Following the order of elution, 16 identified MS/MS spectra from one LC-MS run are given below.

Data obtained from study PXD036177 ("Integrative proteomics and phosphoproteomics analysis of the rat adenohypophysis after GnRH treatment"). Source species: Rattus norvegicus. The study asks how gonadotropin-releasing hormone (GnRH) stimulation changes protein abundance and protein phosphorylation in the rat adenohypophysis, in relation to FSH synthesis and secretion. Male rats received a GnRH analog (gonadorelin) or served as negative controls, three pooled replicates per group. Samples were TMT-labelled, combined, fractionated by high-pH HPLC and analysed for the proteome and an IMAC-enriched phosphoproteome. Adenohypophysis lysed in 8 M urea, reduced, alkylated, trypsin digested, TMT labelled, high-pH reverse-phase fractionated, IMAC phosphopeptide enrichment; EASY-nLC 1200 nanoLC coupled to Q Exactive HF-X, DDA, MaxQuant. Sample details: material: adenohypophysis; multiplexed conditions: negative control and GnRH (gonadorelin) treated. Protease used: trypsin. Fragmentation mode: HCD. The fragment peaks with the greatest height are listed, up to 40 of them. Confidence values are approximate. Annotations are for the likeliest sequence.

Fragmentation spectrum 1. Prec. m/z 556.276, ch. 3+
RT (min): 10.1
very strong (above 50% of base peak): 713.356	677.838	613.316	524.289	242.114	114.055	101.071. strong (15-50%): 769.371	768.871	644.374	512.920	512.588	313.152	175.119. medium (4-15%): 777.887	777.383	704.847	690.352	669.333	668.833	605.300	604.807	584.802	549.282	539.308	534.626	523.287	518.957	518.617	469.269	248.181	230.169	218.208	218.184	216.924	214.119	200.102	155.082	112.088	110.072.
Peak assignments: {"713.36": "y13++", "613.32": "y11++", "242.11": "b2", "101.07": "imm. Q", "677.84": "y12++", "114.06": "b1", "175.12": "y1", "644.37": "y6", "769.37": "y14-NH3++ isotope", "768.87": "y14-NH3++", "313.15": "b3", "669.33": "y12-H2O++ isotope", "668.83": "y12-H2O++", "549.28": "y9++", "604.81": "y11-NH3++", "469.27": "y8++", "110.07": "imm. H", "704.85": "y13-NH3++", "214.12": "a2", "112.09": "imm. R-NH3", "584.80": "y10++", "200.10": "int. QA", "777.89": "y14++ isotope", "777.38": "y14++"}
First choice: (+42.01)-AQAEGAC(+57.02)HRPLATSR - 99%

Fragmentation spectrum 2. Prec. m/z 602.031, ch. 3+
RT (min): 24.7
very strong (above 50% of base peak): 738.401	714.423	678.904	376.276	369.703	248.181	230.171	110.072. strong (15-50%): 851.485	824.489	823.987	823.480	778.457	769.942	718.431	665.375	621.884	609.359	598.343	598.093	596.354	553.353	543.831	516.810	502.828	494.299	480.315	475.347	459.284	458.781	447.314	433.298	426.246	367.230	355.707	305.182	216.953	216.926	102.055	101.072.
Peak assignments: {"376.28": "y1", "230.17": "cleaved tag", "494.30": "b5++", "718.43": "y4", "596.35": "precursor-NH3+++", "543.83": "b6++", "102.06": "imm. E", "475.35": "y2", "459.28": "b4++ isotope", "458.78": "b4++", "665.38": "b8++"}
First choice: (+229.16)-K(+229.16)AEEAVNEVK(+229.16) - 99%

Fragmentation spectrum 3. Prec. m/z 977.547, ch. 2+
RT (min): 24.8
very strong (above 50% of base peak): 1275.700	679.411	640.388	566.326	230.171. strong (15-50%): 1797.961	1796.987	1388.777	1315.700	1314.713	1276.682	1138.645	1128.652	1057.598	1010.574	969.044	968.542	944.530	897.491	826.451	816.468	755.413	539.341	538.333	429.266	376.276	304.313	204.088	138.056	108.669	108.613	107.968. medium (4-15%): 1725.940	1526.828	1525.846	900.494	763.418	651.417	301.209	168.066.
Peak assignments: {"640.39": "y3", "566.33": "b3", "679.41": "b4", "1275.70": "y9", "230.17": "cleaved tag", "429.27": "b2", "897.49": "y6", "376.28": "y1", "969.04": "precursor-NH3++", "816.47": "b5", "1010.57": "y7", "826.45": "y5", "944.53": "b6", "1314.71": "b10", "755.41": "y4", "539.34": "y2", "1388.78": "y10", "538.33": "a3", "968.54": "precursor-H2O++", "1128.65": "b8", "301.21": "b1", "651.42": "a4", "1525.85": "y11", "763.42": "y11++"}
First choice: (+229.16)-AQHLHQLAADTYK(+229.16) - 99%

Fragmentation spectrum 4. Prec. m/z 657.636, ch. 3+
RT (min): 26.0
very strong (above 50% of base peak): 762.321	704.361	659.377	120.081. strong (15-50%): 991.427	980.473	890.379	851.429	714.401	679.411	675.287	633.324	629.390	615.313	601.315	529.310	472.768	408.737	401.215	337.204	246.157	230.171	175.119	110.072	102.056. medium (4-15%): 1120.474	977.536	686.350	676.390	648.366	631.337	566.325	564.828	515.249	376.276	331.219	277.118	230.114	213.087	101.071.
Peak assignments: {"120.08": "imm. F", "704.36": "b5", "762.32": "y6", "851.43": "b6", "401.22": "y3", "633.32": "b4", "175.12": "y1", "991.43": "y8", "890.38": "y7", "980.47": "b7", "230.17": "cleaved tag", "675.29": "y5", "102.06": "imm. E", "615.31": "b4-H2O", "277.12": "int. FE", "230.11": "int. TQ", "686.35": "b5-H2O", "101.07": "imm. Q", "1120.47": "y9"}
First choice: (+229.16)-C(+57.02)VGSAFETQSC(+57.02)NPER - 99%

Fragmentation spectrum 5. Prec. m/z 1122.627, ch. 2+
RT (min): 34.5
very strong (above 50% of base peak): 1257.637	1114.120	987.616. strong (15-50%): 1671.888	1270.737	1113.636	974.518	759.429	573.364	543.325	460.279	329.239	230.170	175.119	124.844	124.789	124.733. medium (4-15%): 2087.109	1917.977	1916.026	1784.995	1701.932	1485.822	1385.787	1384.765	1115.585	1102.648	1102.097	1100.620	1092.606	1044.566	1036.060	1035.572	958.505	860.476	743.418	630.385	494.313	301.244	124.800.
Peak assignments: {"987.62": "y7", "1257.64": "b10", "1114.12": "precursor-NH3++", "329.24": "b1", "460.28": "b2", "543.33": "y5", "974.52": "b7", "573.36": "b3", "230.17": "cleaved tag", "1270.74": "y10", "759.43": "b5", "175.12": "y1", "1671.89": "y14", "301.24": "a1", "860.48": "b6", "1485.82": "y12", "1916.03": "y16", "630.39": "b4", "958.51": "y16++", "1701.93": "b12", "1384.77": "y11", "1102.65": "y8", "743.42": "y12++", "1035.57": "b16++"}
First choice: (+229.16)-VMLGETNPADSK(+229.16)PGTIR - 99%

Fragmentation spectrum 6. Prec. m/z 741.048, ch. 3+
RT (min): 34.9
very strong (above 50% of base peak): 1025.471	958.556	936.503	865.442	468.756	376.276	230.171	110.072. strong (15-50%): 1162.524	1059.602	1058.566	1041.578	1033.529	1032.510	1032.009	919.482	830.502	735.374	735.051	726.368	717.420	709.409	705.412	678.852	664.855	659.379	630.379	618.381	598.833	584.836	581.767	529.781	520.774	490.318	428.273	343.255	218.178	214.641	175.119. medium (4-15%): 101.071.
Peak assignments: {"110.07": "imm. H", "230.17": "cleaved tag", "1025.47": "y6", "865.44": "y5", "376.28": "y1", "958.56": "b6", "735.37": "precursor-NH3+++", "705.41": "y4", "1059.60": "b7", "343.26": "b1", "490.32": "y2", "581.77": "y7++", "717.42": "b4", "830.50": "b5", "735.05": "precursor-H2O+++", "678.85": "b9++", "1041.58": "b7-H2O", "618.38": "y3", "1162.52": "y7", "598.83": "b8++", "630.38": "b3", "101.07": "imm. Q"}
First choice: (+229.16)-LWTSLQTHC(+57.02)C(+57.02)SQNK(+229.16) - 99%

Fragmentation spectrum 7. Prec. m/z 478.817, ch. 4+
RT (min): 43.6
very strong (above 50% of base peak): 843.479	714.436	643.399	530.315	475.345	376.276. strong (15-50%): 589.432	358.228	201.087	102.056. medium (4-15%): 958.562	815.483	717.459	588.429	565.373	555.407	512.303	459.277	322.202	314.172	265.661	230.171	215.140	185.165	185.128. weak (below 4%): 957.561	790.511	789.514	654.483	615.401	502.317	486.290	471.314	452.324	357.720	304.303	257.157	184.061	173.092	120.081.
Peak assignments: {"376.28": "y1", "102.06": "imm. E", "230.17": "cleaved tag", "565.37": "y6++", "555.41": "b3", "654.48": "b4", "452.32": "y4++"}
First choice: (+229.16)-VLIVEPEGIK(+229.16)K(+229.16) - 90%
Likely also present: (+229.16)-QTALAELVK(+229.16) [z=3] - b2 459.28, y2 475.35, b3 530.32, y3 588.43, b4 643.40, b5 714.44, b6 843.48

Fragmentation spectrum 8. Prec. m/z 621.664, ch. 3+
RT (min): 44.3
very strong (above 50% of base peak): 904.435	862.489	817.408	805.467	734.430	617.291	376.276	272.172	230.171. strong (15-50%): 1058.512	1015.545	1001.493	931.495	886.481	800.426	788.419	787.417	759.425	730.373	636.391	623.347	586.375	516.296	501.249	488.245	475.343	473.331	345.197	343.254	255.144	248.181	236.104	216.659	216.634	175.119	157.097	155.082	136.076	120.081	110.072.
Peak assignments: {"862.49": "b6", "734.43": "b4", "272.17": "y2", "805.47": "b5", "617.29": "y5", "817.41": "y7", "230.17": "cleaved tag", "904.44": "y8", "488.25": "y4", "730.37": "y6", "136.08": "imm. Y", "155.08": "int. GP", "1001.49": "y9", "255.14": "y2-NH3", "1058.51": "y10", "175.12": "y1", "343.25": "b1", "501.25": "y9++"}
First choice: (+229.16)-LYDLAGPSSLESEPR - 99%

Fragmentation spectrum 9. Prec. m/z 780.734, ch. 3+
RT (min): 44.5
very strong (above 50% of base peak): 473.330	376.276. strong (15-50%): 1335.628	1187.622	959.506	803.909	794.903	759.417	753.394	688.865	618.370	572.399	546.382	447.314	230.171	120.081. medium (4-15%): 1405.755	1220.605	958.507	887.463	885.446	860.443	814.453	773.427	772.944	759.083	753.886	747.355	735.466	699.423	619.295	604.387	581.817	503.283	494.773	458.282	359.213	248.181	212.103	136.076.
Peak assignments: {"376.28": "y1", "447.31": "y2", "230.17": "cleaved tag", "1335.63": "b10", "546.38": "y3", "120.08": "imm. F", "814.45": "b5", "503.28": "y7++", "494.77": "y7-NH3++", "1220.61": "b9", "958.51": "b7", "458.28": "b2", "699.42": "b4"}
First choice: (+229.16)-LDQLDGSFDDPNTM(+15.99)VAK(+229.16) - 99%

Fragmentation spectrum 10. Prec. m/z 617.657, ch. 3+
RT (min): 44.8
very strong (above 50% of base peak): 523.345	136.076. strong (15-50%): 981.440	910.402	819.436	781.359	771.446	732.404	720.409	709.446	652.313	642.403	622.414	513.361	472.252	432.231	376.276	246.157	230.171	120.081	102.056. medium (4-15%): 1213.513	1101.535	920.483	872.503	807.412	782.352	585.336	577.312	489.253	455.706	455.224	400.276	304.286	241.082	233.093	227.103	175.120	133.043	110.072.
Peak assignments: {"472.25": "y4", "102.06": "imm. E", "120.08": "imm. F", "642.40": "b4", "771.45": "b5", "246.16": "y2", "513.36": "b3", "819.44": "y7", "732.40": "y6", "230.17": "cleaved tag", "585.34": "y5", "133.04": "imm. C(cam)", "920.48": "y8", "175.12": "y1", "400.28": "b2", "455.22": "y4-NH3"}
First choice: (+229.16)-AVLEEC(+57.02)TSFIPEAR - 99%

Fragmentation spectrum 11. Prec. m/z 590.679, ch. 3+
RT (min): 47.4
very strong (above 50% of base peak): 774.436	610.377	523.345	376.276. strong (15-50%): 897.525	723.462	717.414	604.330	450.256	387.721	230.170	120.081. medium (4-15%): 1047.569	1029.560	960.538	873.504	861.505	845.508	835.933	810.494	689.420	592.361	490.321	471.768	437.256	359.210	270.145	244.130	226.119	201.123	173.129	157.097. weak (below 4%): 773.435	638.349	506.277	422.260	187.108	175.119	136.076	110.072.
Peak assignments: {"610.38": "y3", "774.44": "b6", "376.28": "y1", "523.35": "y2", "604.33": "b4", "717.41": "b5", "450.26": "b2", "230.17": "cleaved tag", "120.08": "imm. F", "897.53": "y6", "723.46": "y4", "1029.56": "b9-H2O", "873.50": "b7", "810.49": "y5", "592.36": "y3-H2O", "226.12": "int. GVS-H2O", "689.42": "a5", "201.12": "int. SL", "173.13": "int. SL-CO", "845.51": "a7", "960.54": "b8", "1047.57": "b9", "157.10": "int. GV", "244.13": "int. GVS", "422.26": "a2", "187.11": "int. VS", "136.08": "imm. Y"}
First choice: (+229.16)-GYPGLGVSSLSFK(+229.16) - 99%

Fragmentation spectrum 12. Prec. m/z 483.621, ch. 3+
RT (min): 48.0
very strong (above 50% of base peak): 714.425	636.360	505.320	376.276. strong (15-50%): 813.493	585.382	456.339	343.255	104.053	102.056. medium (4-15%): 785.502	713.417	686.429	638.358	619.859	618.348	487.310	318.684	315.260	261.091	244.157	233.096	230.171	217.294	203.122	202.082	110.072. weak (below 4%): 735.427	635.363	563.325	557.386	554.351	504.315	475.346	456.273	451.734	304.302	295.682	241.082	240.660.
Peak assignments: {"714.43": "b4", "505.32": "y2", "376.28": "y1", "636.36": "y3", "104.05": "imm. M", "585.38": "b3", "813.49": "b5", "456.34": "b2", "102.06": "imm. E", "343.26": "b1", "230.17": "cleaved tag", "686.43": "a4", "487.31": "y2-H2O", "785.50": "a5", "618.35": "y3-H2O", "244.16": "y2-H2O++", "233.10": "int. ME-CO", "315.26": "a1", "318.68": "y3++", "261.09": "int. ME", "735.43": "y4", "557.39": "a3"}
First choice: (+229.16)-ILEEVMEK(+229.16) - 99%

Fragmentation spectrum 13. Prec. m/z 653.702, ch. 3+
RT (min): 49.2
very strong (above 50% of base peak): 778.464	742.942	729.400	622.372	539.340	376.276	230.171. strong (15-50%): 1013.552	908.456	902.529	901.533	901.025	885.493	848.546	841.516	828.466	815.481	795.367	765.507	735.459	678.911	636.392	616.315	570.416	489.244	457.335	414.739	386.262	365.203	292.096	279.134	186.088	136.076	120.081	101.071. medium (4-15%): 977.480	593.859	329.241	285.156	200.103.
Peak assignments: {"230.17": "cleaved tag", "539.34": "y2", "376.28": "y1", "101.07": "imm. Q", "120.08": "imm. F", "795.37": "b5", "908.46": "b6", "765.51": "y4", "136.08": "imm. Y", "977.48": "b7-H2O"}
First choice: (+229.16)-EDFSSLSAQLLYK(+229.16) - 90%

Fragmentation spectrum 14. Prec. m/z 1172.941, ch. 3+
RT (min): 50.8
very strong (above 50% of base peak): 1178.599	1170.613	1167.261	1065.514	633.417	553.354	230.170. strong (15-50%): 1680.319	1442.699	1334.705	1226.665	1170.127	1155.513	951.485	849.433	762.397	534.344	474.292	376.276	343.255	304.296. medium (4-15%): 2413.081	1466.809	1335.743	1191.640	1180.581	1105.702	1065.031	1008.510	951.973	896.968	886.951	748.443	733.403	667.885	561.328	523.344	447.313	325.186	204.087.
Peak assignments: {"1065.51": "b8", "553.35": "y6++", "1178.60": "b9", "1167.26": "precursor-NH3+++", "633.42": "y4", "230.17": "cleaved tag", "1170.13": "y16++", "1226.67": "y17++", "343.26": "b1", "376.28": "y1", "534.34": "y3", "474.29": "b2", "1334.71": "y19++", "849.43": "b6", "762.40": "b5", "1442.70": "b21++", "951.49": "y12++", "667.89": "y8++", "748.44": "y5", "886.95": "y11++", "561.33": "b3", "447.31": "y2", "1065.03": "y14++", "733.40": "y9++", "1105.70": "y6", "325.19": "int. PLN"}
First choice: (+229.16)-LMSSNSTDLPLNIEC(+57.02)FMNDK(+229.16)DVSAK(+229.16) - 99%

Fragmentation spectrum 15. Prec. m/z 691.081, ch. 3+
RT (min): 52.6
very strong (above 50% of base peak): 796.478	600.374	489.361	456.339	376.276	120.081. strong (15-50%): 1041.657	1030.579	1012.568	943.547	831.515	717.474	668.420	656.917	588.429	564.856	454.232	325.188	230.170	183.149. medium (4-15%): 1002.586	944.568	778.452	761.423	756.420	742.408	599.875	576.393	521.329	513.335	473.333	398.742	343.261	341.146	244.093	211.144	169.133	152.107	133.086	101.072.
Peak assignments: {"489.36": "y2", "376.28": "y1", "120.08": "imm. F", "456.34": "b2", "796.48": "b5", "1030.58": "b7", "588.43": "y3", "831.52": "y5", "668.42": "b4", "943.55": "b6", "230.17": "cleaved tag", "1041.66": "y7", "183.15": "int. LP-CO", "454.23": "int. LPDQ", "717.47": "y4", "325.19": "int. PLN", "1012.57": "b7-H2O", "211.14": "int. LP", "244.09": "int. DQ", "521.33": "y7++", "341.15": "int. PDQ", "1002.59": "a7", "101.07": "imm. Q"}
First choice: (+229.16)-ILPDQFSPLNEVLK(+229.16) - 99%

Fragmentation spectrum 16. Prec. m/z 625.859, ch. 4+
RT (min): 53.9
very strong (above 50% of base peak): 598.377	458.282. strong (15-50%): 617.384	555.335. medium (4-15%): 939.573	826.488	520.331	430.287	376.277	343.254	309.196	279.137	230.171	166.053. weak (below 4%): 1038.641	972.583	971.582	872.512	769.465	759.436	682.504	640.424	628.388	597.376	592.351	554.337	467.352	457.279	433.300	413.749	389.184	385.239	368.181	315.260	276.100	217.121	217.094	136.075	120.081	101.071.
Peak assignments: {"617.38": "y4", "826.49": "b6", "430.29": "b2", "939.57": "b7", "230.17": "cleaved tag", "309.20": "y4++", "376.28": "y1", "520.33": "y3", "640.42": "b4", "101.07": "imm. Q", "433.30": "y2", "1038.64": "b8", "769.47": "b5", "389.18": "int. LM(+15.99)Q"}
First choice: (+229.16)-SIPLEGLVQSELM(+15.99)QLPSGK(+229.16) - 98%